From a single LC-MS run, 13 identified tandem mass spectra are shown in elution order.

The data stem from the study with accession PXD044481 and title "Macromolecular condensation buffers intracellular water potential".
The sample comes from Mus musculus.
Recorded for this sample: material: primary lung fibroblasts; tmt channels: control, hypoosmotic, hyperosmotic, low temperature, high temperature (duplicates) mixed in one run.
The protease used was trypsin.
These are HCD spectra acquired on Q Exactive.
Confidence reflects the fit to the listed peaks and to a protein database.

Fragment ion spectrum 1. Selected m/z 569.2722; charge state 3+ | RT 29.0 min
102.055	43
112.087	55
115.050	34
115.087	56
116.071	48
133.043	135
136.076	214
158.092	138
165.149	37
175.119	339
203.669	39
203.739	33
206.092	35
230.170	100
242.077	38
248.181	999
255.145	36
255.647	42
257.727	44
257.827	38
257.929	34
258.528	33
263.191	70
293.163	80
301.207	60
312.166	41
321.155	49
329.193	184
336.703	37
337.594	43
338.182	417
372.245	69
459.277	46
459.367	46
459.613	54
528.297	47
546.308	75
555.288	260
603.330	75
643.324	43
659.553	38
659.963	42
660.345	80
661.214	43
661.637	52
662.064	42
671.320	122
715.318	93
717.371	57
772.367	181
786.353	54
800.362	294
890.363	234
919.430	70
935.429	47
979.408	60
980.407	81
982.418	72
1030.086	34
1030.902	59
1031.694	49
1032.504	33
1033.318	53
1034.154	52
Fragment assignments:
| m/z | ion |
|---|---|
| 102.055 | imm(E) |
| 112.087 | imm(R-NH3) |
| 133.043 | imm(C(cam)) |
| 158.092 | y1-NH3 |
| 175.119 | y1 |
| 230.170 | tag ion |
| 255.145 | y2-NH3 |
| 301.207 | b1 |
| 312.166 | y3-NH3 |
| 329.193 | y3 |
| 372.245 | b2 |
| 459.277 | b3 |
| 528.297 | b4-H2O |
| 546.308 | b4 |
| 555.288 | y5 |
| 603.330 | b5 |
| 660.345 | b6 |
| 715.318 | y6 |
| 717.371 | b7 |
| 786.353 | y7 |
| 919.430 | b9 |
First choice: (+229.16)-AASSGGGSDAC(+57.02)PEGPR via the M+1 peak
Confidence: 0.90
Next best: none found
Chemical formula: C64[13C]4H110N21[15N]O27S | Calculated monoisotopic mass: 1703.7736 Da | Protein's organism: Mus musculus

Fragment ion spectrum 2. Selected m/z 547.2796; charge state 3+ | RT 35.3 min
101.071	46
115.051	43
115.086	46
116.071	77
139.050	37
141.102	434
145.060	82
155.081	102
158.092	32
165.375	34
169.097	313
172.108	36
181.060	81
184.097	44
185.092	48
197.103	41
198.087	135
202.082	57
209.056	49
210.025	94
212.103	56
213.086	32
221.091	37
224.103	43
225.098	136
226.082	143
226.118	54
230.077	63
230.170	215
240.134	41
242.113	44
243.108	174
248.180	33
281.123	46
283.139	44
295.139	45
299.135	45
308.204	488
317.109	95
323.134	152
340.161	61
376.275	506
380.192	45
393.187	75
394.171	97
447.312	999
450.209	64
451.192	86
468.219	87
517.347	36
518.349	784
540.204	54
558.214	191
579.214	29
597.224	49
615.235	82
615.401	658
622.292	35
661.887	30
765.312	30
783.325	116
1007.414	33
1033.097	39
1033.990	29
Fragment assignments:
| m/z | ion |
|---|---|
| 101.071 | a1 |
| 115.051 | int. GG |
| 141.102 | int. PA-CO |
| 145.060 | int. GS |
| 155.081 | int. GP |
| 169.097 | int. PA |
| 185.092 | int. DP-CO |
| 202.082 | int. SGG |
| 212.103 | int. NP |
| 213.086 | int. DP |
| 224.103 | int. PGS-H2O |
| 225.098 | b2-H2O |
| 226.082 | b2-NH3 |
| 226.118 | int. PAG |
| 230.077 | int. GGD |
| 230.170 | tag ion |
| 240.134 | int. PAA |
| 242.113 | int. PGS |
| 243.108 | b2 |
| 283.139 | int. NPA |
| 299.135 | int. GPGS |
| 308.204 | y4++ |
| 317.109 | int. SGGD |
| 323.134 | b3-NH3 |
| 340.161 | b3 |
| 376.275 | y1 |
| 380.192 | int. PAGPG |
| 393.187 | b4-H2O |
| 394.171 | b4-NH3 |
| 447.312 | y2 |
| 450.209 | b5-H2O |
| 451.192 | b5-NH3 |
| 468.219 | b5 |
| 518.349 | y3 |
| 615.401 | y4 |
| 622.292 | b7 |
| 1007.414 | b12-H2O |
First choice: QNPAGPGSSGGDPAAK(+229.16)
Confidence: 0.99
Next best: none found
Chemical formula: C65[13C]4H111N20[15N]O25 | Calculated monoisotopic mass: 1638.8165 Da | Protein's organism: Mus musculus

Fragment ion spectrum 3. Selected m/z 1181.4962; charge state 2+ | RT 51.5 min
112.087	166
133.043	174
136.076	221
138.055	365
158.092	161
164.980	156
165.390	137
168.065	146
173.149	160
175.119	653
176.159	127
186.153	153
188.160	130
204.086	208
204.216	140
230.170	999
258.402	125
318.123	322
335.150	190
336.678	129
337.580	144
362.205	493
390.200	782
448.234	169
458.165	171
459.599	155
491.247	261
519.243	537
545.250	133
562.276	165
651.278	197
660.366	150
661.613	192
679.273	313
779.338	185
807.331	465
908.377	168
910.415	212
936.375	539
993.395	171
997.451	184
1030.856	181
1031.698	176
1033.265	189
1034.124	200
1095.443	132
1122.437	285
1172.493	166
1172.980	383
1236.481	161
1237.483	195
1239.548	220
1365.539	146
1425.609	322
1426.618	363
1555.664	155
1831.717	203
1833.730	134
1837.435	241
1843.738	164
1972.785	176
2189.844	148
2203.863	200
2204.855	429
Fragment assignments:
| m/z | ion |
|---|---|
| 112.087 | imm(R-NH3) |
| 133.043 | imm(C(cam)) |
| 136.076 | imm(Y) |
| 158.092 | y1-NH3 |
| 175.119 | y1 |
| 230.170 | tag ion |
| 318.123 | y2-NH3 |
| 335.150 | y2 |
| 362.205 | a1 |
| 390.200 | b1 |
| 448.234 | y3 |
| 491.247 | a2 |
| 519.243 | b2 |
| 545.250 | y4-NH3 |
| 562.276 | y4 |
| 651.278 | a3 |
| 679.273 | b3 |
| 779.338 | a4 |
| 807.331 | b4 |
| 908.377 | a5 |
| 910.415 | y7 |
| 936.375 | b5 |
| 993.395 | b6 |
| 997.451 | y8 |
| 1122.437 | b7 |
| 1236.481 | b8 |
| 1237.483 | b8 13C |
| 1239.548 | y10 |
| 1425.609 | y12 |
| 1426.618 | y12 13C |
First choice: (+229.16)-C(+57.02)EC(+57.02)QEGENQSGYQNLC(+57.02)R via the M+1 peak
Confidence: 0.95
Next best: none found
Chemical formula: C89[13C]4H146N29[15N]O36S3 | Calculated monoisotopic mass: 2359.9783 Da | Protein's organism: Mus musculus

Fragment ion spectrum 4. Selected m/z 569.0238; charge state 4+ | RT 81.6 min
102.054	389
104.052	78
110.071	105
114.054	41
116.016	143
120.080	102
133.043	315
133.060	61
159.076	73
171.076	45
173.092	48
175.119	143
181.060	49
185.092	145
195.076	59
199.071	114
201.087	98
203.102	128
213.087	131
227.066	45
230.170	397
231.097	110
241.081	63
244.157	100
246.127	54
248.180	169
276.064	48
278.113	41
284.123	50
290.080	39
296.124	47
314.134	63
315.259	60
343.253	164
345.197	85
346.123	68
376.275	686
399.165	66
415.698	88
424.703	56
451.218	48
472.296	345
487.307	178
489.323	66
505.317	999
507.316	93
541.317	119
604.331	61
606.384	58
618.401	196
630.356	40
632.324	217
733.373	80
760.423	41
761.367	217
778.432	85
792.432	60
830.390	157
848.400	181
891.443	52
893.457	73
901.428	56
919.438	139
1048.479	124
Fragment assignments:
| m/z | ion |
|---|---|
| 102.054 | imm(E) |
| 133.043 | imm(C(cam)) |
| 159.076 | int. SA |
| 173.092 | int. AE-CO |
| 185.092 | int. TT-H2O |
| 201.087 | int. AE |
| 203.102 | int. TT |
| 213.087 | int. ET-H2O |
| 230.170 | tag ion |
| 231.097 | int. ET |
| 244.157 | y2-H2O++ |
| 276.064 | int. DC(+57.02) |
| 290.080 | int. EC(+57.02) |
| 315.259 | a1 |
| 343.253 | b1 |
| 346.123 | int. TED |
| 376.275 | y1 |
| 472.296 | b2 |
| 487.307 | y2-H2O |
| 505.317 | y2 |
| 604.331 | a3 |
| 618.401 | y3 |
| 632.324 | b3 |
| 733.373 | a4 |
| 760.423 | y4-H2O |
| 761.367 | b4 |
| 778.432 | y4 |
| 830.390 | b5-H2O |
| 848.400 | b5 |
| 891.443 | a6 |
| 893.457 | y5 |
| 901.428 | b6-H2O |
| 919.438 | b6 |
| 1048.479 | b7 |
First choice: (+229.16)-IEC(+57.02)ESAETTEDC(+57.02)IEK(+229.16) via the M+1 peak
Confidence: 0.99
Next best: none found
Chemical formula: C87[13C]8H156N20[15N]2O37S2 | Calculated monoisotopic mass: 2271.0652 Da

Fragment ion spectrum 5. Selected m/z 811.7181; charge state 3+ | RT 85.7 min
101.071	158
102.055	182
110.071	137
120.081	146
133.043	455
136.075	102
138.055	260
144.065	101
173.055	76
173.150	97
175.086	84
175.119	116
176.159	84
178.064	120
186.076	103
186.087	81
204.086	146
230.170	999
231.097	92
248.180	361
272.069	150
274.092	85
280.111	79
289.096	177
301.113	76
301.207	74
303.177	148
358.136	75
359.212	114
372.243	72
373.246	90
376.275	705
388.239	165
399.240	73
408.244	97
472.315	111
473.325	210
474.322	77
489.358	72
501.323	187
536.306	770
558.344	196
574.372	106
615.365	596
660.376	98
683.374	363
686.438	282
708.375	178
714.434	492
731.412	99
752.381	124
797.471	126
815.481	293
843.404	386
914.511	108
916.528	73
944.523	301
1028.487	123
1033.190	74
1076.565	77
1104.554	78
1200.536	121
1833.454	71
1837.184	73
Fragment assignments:
| m/z | ion |
|---|---|
| 101.071 | imm(Q) |
| 102.055 | imm(E) |
| 120.081 | imm(F) |
| 133.043 | imm(C(cam)) |
| 173.055 | int. GN(+0.98) |
| 186.087 | int. QG |
| 230.170 | tag ion |
| 231.097 | int. TE |
| 289.096 | int. C(+57.02)Q |
| 301.113 | int. QGN(+0.98) |
| 358.136 | int. QGN(+0.98)G |
| 376.275 | y1 |
| 388.239 | b2 |
| 473.325 | a3 |
| 501.323 | b3 |
| 536.306 | y2 |
| 558.344 | b4 |
| 615.365 | b5 |
| 683.374 | y3 |
| 686.438 | a6 |
| 714.434 | b6 |
| 797.471 | b7-H2O |
| 815.481 | b7 |
| 843.404 | y4 |
| 916.528 | a8 |
| 944.523 | b8 |
| 1028.487 | y6 |
| 1076.565 | a9 |
| 1104.554 | b9 |
| 1200.536 | y8 |
First choice: (+229.16)-GTLGGVTEC(+57.02)QGN(+0.98)GQC(+57.02)FC(+57.02)K(+229.16) via the M+1 peak
Confidence: 0.90
Next best: none found
Chemical formula: C94[13C]8H164N26[15N]2O34S3 | Calculated monoisotopic mass: 2431.1336 Da | Protein's organism: Mus musculus

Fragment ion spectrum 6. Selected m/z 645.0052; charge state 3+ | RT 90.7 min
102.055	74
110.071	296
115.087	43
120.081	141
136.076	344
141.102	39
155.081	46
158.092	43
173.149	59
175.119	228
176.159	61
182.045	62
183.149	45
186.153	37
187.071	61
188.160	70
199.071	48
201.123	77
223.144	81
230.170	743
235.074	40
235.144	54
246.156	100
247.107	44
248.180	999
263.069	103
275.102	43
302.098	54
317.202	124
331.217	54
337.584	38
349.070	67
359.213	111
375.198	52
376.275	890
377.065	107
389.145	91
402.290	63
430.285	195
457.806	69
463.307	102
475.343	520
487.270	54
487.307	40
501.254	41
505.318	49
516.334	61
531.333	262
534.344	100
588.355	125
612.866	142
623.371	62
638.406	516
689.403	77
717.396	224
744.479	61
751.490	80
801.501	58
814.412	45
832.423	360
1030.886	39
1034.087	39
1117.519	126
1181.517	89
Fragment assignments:
| m/z | ion |
|---|---|
| 102.055 | imm(E) |
| 136.076 | imm(Y) |
| 187.071 | int. GE |
| 230.170 | tag ion |
| 235.074 | int. M(+15.99)S |
| 263.069 | int. DM(+15.99) |
| 302.098 | int. GED |
| 317.202 | b1 |
| 376.275 | y1 |
| 402.290 | a2 |
| 430.285 | b2 |
| 475.343 | y2 |
| 531.333 | b3 |
| 588.355 | b4 |
| 638.406 | y3 |
| 689.403 | a5 |
| 717.396 | b5 |
| 751.490 | y4 |
| 814.412 | b6-H2O |
| 832.423 | b6 |
| 1117.519 | b9-CH4SO |
| 1181.517 | b9 |
First choice: (+229.16)-SITGEDM(+15.99)SDIYVK(+229.16) via the M+1 peak
Confidence: 0.99
Next best: none found
Chemical formula: C78[13C]8H140N16[15N]2O29S | Calculated monoisotopic mass: 1930.9963 Da | Protein's organism: Mus musculus

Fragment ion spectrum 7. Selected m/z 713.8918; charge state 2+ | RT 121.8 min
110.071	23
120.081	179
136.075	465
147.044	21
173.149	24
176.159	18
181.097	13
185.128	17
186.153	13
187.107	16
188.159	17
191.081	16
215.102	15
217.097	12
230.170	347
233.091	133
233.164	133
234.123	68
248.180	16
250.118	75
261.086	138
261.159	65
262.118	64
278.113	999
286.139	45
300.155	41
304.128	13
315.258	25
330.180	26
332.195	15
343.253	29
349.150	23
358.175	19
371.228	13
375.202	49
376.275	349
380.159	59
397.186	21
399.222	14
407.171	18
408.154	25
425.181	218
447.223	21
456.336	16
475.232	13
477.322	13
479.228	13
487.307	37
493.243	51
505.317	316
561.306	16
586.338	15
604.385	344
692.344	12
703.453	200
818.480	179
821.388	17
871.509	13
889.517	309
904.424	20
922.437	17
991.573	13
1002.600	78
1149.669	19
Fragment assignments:
| m/z | ion |
|---|---|
| 120.081 | imm(F) |
| 136.075 | imm(Y) |
| 185.128 | int. IA |
| 187.107 | int. DV-CO |
| 215.102 | int. DV |
| 230.170 | tag ion |
| 233.164 | int. FI-CO |
| 234.123 | int. NF-CO |
| 250.118 | a2 |
| 261.086 | b2-NH3 |
| 261.159 | int. FI |
| 262.118 | int. NF |
| 278.113 | b2 |
| 286.139 | int. ADV |
| 300.155 | int. IAD |
| 332.195 | int. FIA |
| 375.202 | int. NFI |
| 376.275 | y1 |
| 397.186 | a3 |
| 399.222 | int. IADV |
| 407.171 | b3-H2O |
| 408.154 | b3-NH3 |
| 425.181 | b3 |
| 447.223 | int. FIAD |
| 487.307 | y2-H2O |
| 505.317 | y2 |
| 604.385 | y3 |
| 703.453 | y4 |
| 818.480 | y5 |
| 871.509 | y6-H2O |
| 889.517 | y6 |
| 1002.600 | y7 |
| 1149.669 | y8 |
First choice: YNFIADVVEK(+229.16)
Confidence: 0.99
Next best: none found
Chemical formula: C64[13C]4H104N13[15N]O19 | Calculated monoisotopic mass: 1425.7707 Da

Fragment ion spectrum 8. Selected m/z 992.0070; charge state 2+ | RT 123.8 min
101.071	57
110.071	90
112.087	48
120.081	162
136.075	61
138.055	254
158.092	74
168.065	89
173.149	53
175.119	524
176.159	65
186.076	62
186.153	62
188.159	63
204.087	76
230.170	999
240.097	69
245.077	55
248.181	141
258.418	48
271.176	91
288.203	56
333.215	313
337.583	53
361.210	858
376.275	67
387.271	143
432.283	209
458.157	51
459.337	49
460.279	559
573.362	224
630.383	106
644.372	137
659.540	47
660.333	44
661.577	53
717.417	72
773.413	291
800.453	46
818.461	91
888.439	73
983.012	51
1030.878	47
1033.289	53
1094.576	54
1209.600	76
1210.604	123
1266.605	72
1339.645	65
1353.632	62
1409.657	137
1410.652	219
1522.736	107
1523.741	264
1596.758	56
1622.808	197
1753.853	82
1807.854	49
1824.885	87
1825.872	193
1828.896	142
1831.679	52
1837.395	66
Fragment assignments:
| m/z | ion |
|---|---|
| 101.071 | imm(Q) |
| 112.087 | imm(R-NH3) |
| 120.081 | imm(F) |
| 158.092 | y1-NH3 |
| 175.119 | y1 |
| 230.170 | tag ion |
| 245.077 | int. ED |
| 271.176 | y2-NH3 |
| 288.203 | y2 |
| 333.215 | a1 |
| 361.210 | b1 |
| 387.271 | y3 |
| 432.283 | a2 |
| 460.279 | b2 |
| 573.362 | b3 |
| 630.383 | b4 |
| 644.372 | y5 |
| 717.417 | b5 |
| 773.413 | y6 |
| 800.453 | b6-H2O |
| 818.461 | b6 |
| 888.439 | y7 |
| 1094.576 | b8 |
| 1209.600 | b9 |
| 1210.604 | b9 13C |
| 1409.657 | y12 |
| 1410.652 | y12 13C |
| 1522.736 | y13 |
| 1523.741 | y13 13C |
First choice: (+229.16)-MVLGSTFEDEQEVIR via the M+1 peak
Confidence: 0.99
Next best: none found
Chemical formula: C83[13C]4H141N20[15N]O29S | Calculated monoisotopic mass: 1981.0029 Da | Protein's organism: Mus musculus

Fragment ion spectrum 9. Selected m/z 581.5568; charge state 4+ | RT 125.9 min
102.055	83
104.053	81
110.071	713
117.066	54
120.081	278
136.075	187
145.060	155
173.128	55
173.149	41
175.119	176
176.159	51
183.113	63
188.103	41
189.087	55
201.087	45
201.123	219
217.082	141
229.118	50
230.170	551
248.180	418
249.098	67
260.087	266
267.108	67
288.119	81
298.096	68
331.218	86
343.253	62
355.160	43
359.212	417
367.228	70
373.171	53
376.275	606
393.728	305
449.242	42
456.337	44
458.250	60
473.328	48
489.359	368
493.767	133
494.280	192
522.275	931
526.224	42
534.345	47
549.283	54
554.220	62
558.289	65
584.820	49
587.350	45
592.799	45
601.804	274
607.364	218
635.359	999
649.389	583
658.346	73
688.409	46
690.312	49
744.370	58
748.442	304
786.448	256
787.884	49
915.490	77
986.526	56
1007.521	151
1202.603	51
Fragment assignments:
| m/z | ion |
|---|---|
| 102.055 | imm(E) |
| 110.071 | imm(H) |
| 117.066 | int. SG-CO |
| 136.075 | imm(Y) |
| 145.060 | int. SG |
| 173.128 | int. LS-CO |
| 183.113 | int. LS-H2O |
| 189.087 | int. SE-CO |
| 201.087 | int. EA |
| 201.123 | int. LS |
| 217.082 | int. SE |
| 229.118 | int. DI |
| 230.170 | tag ion |
| 249.098 | int. EH-H2O |
| 260.087 | int. SGD |
| 267.108 | int. EH |
| 288.119 | int. SEA |
| 298.096 | int. HC(+57.02) |
| 331.218 | a1 |
| 359.212 | b1 |
| 373.171 | int. LSGD |
| 376.275 | y1 |
| 393.728 | y4++ |
| 449.242 | y5-H2O++ |
| 458.250 | y5++ |
| 489.359 | y2 |
| 493.767 | y6++ |
| 494.280 | a2 |
| 522.275 | b2 |
| 549.283 | y7-H2O++ |
| 558.289 | y7++ |
| 592.799 | y8-H2O++ |
| 601.804 | y8++ |
| 607.364 | a3 |
| 635.359 | b3 |
| 649.389 | y3 |
| 658.346 | y9++ |
| 744.370 | y11++ |
| 748.442 | b4 |
| 786.448 | y4 |
| 787.884 | y12++ |
| 915.490 | y5 |
| 986.526 | y6 |
| 1007.521 | b7 |
| 1202.603 | y8 |
First choice: (+229.16)-EYLLSGDISEAEHC(+57.02)LK(+229.16) via the M+1 peak
Confidence: 0.99
Next best: none found
Chemical formula: C96[13C]8H166N22[15N]2O33S | Calculated monoisotopic mass: 2321.1979 Da | Protein's organism: Mus musculus

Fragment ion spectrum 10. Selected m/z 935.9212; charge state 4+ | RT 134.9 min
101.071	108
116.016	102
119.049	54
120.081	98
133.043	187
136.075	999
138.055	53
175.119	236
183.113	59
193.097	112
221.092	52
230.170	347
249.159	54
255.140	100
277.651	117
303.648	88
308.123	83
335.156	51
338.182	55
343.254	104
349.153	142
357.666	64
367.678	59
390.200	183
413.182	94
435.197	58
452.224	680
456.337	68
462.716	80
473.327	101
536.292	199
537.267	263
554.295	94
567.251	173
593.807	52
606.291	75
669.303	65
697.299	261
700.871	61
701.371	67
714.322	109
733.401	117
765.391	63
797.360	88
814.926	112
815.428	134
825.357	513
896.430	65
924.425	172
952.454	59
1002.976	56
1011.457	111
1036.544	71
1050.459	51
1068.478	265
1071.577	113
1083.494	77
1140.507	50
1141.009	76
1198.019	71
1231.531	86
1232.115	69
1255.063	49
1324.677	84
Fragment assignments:
| m/z | ion |
|---|---|
| 101.071 | imm(Q) |
| 120.081 | imm(F) |
| 133.043 | imm(C(cam)) |
| 136.075 | imm(Y) |
| 175.119 | y1 |
| 193.097 | int. GY-CO |
| 221.092 | int. GY |
| 230.170 | tag ion |
| 308.123 | int. SGY |
| 338.182 | y2 |
| 349.153 | y5-NH3++ |
| 357.666 | y5++ |
| 390.200 | b1 |
| 435.197 | y3-NH3 |
| 452.224 | y3 |
| 536.292 | y6++ |
| 537.267 | b2 |
| 567.251 | y4 |
| 593.807 | y7++ |
| 669.303 | a3 |
| 697.299 | b3 |
| 700.871 | y9++ |
| 701.371 | y9++ 13C |
| 714.322 | y5 |
| 765.391 | y10++ |
| 797.360 | a4 |
| 814.926 | y11++ |
| 815.428 | y11++ 13C |
| 825.357 | b4 |
| 896.430 | a5 |
| 924.425 | b5 |
| 952.454 | y13++ |
| 1002.976 | y14++ |
| 1011.457 | b6 |
| 1050.459 | b7-H2O |
| 1068.478 | b7 |
| 1071.577 | y6 |
| 1140.507 | y16++ |
| 1141.009 | y16++ 13C |
| 1198.019 | y17++ |
| 1231.531 | b8 |
First choice: (+229.16)-C(+57.02)FC(+57.02)QVSGYLDDC(+57.02)TC(+57.02)DVETIDK(+229.16)FN(+0.98)NYR via the M+2 peak
Confidence: 0.90
Next best: none found
Chemical formula: C153[13C]8H242N38[15N]2O54S4 | Calculated monoisotopic mass: 3737.6512 Da | Protein's organism: Mus musculus

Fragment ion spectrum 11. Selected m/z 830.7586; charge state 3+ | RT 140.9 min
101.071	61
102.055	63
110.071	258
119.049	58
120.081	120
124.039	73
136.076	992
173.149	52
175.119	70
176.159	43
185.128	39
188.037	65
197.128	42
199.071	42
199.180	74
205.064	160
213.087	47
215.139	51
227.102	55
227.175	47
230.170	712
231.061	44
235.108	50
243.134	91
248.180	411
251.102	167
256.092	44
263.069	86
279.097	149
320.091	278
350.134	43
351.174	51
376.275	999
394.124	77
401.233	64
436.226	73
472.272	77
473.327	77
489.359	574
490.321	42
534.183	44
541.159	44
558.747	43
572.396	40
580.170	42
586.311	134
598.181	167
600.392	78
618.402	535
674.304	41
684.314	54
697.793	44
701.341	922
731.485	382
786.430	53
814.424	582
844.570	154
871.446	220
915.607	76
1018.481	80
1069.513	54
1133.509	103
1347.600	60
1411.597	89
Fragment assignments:
| m/z | ion |
|---|---|
| 102.055 | imm(E) |
| 136.076 | imm(Y) |
| 185.128 | int. AL |
| 199.180 | int. LL-CO |
| 205.064 | int. GM(+15.99) |
| 215.139 | int. LE-CO |
| 227.175 | int. LL |
| 230.170 | tag ion |
| 235.108 | int. YA |
| 243.134 | int. LE |
| 251.102 | int. DY-CO |
| 263.069 | int. M(+15.99)D |
| 279.097 | int. DY |
| 320.091 | int. GM(+15.99)D |
| 350.134 | int. DYA |
| 376.275 | y1 |
| 394.124 | int. DYD |
| 401.233 | b2 |
| 472.272 | b3 |
| 489.359 | y2 |
| 541.159 | int. M(+15.99)DYD |
| 586.311 | b4 |
| 600.392 | y3-H2O |
| 618.402 | y3 |
| 684.314 | b5-NH3 |
| 701.341 | b5 |
| 731.485 | y4 |
| 786.430 | a6 |
| 814.424 | b6 |
| 844.570 | y5 |
| 871.446 | b7 |
| 915.607 | y6 |
| 1018.481 | b8 |
| 1069.513 | b9-CH4SO |
| 1133.509 | b9 |
| 1347.600 | b11-CH4SO |
| 1411.597 | b11 |
First choice: (+229.16)-GNANDIGM(+15.99)DYDYALLELK(+229.16) via the M+1 peak
Confidence: 0.99
Next best: none found
Chemical formula: C104[13C]8H175N23[15N]2O36S | Calculated monoisotopic mass: 2488.2561 Da | Protein's organism: Mus musculus

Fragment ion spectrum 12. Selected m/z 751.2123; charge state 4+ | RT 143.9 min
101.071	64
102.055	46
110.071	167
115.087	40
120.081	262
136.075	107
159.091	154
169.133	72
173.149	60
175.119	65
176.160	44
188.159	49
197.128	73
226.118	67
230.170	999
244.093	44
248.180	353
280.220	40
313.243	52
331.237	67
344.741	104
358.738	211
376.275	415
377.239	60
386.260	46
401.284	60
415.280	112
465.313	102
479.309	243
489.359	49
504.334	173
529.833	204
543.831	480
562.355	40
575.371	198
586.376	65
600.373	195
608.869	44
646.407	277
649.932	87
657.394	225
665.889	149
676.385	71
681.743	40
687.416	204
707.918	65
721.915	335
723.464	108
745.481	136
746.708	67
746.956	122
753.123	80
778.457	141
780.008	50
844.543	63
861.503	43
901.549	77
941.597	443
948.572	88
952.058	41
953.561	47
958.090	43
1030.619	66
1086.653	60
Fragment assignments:
| m/z | ion |
|---|---|
| 101.071 | imm(Q) |
| 102.055 | imm(E) |
| 120.081 | imm(F) |
| 169.133 | int. PV-CO |
| 197.128 | int. PV |
| 230.170 | tag ion |
| 244.093 | int. NE |
| 358.738 | b2++ |
| 376.275 | y1 |
| 415.280 | b3++ |
| 479.309 | b4++ |
| 504.334 | y2 |
| 543.831 | b5++ |
| 575.371 | y3 |
| 600.373 | b6++ |
| 646.407 | y4 |
| 649.932 | y8++ |
| 657.394 | b7++ |
| 687.416 | b11+++ |
| 721.915 | b8++ |
| 723.464 | y9++ |
| 745.481 | y5 |
| 746.708 | parent-NH3++++ |
| 746.956 | parent-NH3++++ 13C |
| 778.457 | b9++ |
| 780.008 | y10++ |
| 844.543 | y6 |
| 901.549 | y12++ |
| 941.597 | y7 |
| 958.090 | y13++ |
| 1030.619 | b11++ |
| 1086.653 | b5 |
First choice: (+229.16)-K(+229.16)ELQELNELFK(+229.16)PVVAAQK(+229.16) via the M+1 peak
Confidence: 0.99
Next best: none found
Chemical formula: C127[13C]16H238N28[15N]4O36 | Calculated monoisotopic mass: 2999.8195 Da | Protein's organism: Mus musculus

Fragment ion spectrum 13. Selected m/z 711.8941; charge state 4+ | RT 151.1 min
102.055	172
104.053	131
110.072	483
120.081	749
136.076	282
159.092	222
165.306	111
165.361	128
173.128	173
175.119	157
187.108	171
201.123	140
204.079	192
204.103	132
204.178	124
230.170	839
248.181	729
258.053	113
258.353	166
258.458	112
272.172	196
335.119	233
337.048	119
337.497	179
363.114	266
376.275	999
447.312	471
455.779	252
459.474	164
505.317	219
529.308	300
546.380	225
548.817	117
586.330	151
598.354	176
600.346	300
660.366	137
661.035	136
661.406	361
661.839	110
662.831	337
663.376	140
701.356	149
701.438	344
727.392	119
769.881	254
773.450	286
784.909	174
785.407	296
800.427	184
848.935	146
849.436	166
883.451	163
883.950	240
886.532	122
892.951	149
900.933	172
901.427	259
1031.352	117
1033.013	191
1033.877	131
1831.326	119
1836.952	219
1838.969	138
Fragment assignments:
| m/z | ion |
|---|---|
| 102.055 | imm(E) |
| 110.072 | imm(H) |
| 159.092 | imm(W) |
| 230.170 | tag ion |
| 376.275 | y1 |
| 447.312 | y2 |
| 455.779 | b4++ |
| 546.380 | y3 |
| 548.817 | b5++ |
| 598.354 | b6++ |
| 661.406 | y4 |
| 727.392 | b8++ |
| 784.909 | b9++ |
| 785.407 | b9++ 13C |
| 848.935 | b10++ |
| 849.436 | b10++ 13C |
| 883.451 | b11-H2O++ |
| 883.950 | b11-H2O++ 13C |
First choice: (+229.16)-K(+229.16)AHDWVEEDQSVVSIDVAK(+229.16) via the M+2 peak
Confidence: 0.95
Next best: none found
Chemical formula: C118[13C]12H207N28[15N]3O39 | Calculated monoisotopic mass: 2841.5481 Da | Protein's organism: Mus musculus